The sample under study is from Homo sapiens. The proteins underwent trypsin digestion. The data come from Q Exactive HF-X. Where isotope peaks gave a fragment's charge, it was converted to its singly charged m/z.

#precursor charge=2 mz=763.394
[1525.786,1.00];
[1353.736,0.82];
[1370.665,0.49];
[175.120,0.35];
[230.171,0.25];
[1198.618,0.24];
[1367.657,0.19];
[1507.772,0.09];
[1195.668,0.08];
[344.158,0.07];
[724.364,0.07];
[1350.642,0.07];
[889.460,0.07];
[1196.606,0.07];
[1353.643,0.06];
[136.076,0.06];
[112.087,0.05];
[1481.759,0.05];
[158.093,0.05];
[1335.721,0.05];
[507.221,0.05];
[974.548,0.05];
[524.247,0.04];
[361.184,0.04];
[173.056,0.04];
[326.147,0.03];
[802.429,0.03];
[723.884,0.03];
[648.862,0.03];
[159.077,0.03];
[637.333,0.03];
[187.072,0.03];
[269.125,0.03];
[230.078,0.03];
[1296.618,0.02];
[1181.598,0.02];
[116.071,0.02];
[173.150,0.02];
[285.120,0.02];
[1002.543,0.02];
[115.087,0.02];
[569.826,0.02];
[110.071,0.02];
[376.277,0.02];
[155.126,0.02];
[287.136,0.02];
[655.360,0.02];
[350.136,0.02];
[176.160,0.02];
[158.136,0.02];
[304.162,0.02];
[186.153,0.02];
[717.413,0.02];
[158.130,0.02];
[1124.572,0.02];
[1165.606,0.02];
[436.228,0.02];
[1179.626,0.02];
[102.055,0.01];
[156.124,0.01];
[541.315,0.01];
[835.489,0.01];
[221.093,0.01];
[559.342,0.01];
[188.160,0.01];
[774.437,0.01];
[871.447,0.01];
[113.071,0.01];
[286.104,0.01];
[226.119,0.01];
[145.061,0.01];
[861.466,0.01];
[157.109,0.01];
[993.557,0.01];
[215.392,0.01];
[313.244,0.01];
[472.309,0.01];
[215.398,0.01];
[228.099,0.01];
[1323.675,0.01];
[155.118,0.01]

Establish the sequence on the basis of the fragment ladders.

Neutral mass 1524.773 Da (precursor m/z 763.394, 2+).

The y ladder begins at 19.018 (water plus a proton) and is read from the C-terminus:
y1 175.120: +156.102 = R
y2 304.162: +129.042 = E
y3 361.184: +57.022 = G
y4 524.247: +163.063 = Y
y5 637.333: +113.086 = L/I
y6 724.364: +87.031 = S
y 1195.668: +471.304 = a gap, perhaps K(+229.16) + N
y 1353.736: +158.068 = a gap, perhaps A + S, or G + T
MH+ exceeds the last y ion by 172.04, corresponding to a gap, perhaps D + G

The b series is read from the N-terminus and starts from a proton (1.007):
b2 173.056: +172.049 = a gap, perhaps D + G
b3 230.078: +57.022 = G
b 802.429: +572.351 = unidentified residues
b 889.460: +87.031 = S
b 1002.543: +113.083 = L/I
b 1165.606: +163.063 = Y
From the final b ion to the whole peptide (MH+ minus water): 342.16 = a gap, perhaps R + W

From b 230.078, y 1195.668 and the neutral mass: 101.04 = T

These steps get as far as <172.049>GT<471.304>SLYGER, leaving the gaps open. L = Leu or Ile.

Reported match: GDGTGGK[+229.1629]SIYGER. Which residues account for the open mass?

172.049 Da is GD, whose residues add up to 172.048.
471.304 Da is GGK[+229.1629], whose residues add up to 471.301.
The whole peptide comes to 1524.774 Da, against 1524.773 measured.

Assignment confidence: confident
Ion assignments:
m/z 175.120: y1
m/z 304.162: y2
m/z 361.184: y3
m/z 524.247: y4
m/z 637.333: y5
m/z 724.364: y6
m/z 541.315: y7^2
m/z 569.826: y8^2
m/z 1195.668: y9
m/z 648.862: y10^2
m/z 1353.736: y11
m/z 173.056: b2
m/z 230.078: b3
m/z 802.429: b7
m/z 889.460: b8
m/z 1002.543: b9
m/z 1165.606: b10
m/z 157.109: y1-H2O
m/z 158.093: y1-NH3
m/z 287.136: y2-NH3
m/z 344.158: y3-NH3
m/z 507.221: y4-NH3
m/z 1335.721: y11-H2O
m/z 871.447: b8-H2O
m/z 436.228: b8-H2O^2
m/z 145.061: a2
m/z 774.437: a7
m/z 861.466: a8
m/z 974.548: a9
m/z 1525.786: p
m/z 350.136: YGE internal
m/z 472.309: GGK[+229.1629] internal
m/z 559.342: GGK[+229.1629]S internal
m/z 102.055: imm(E)
m/z 112.087: imm(R-NH3)
m/z 136.076: imm(Y)
m/z 230.171: cleaved tag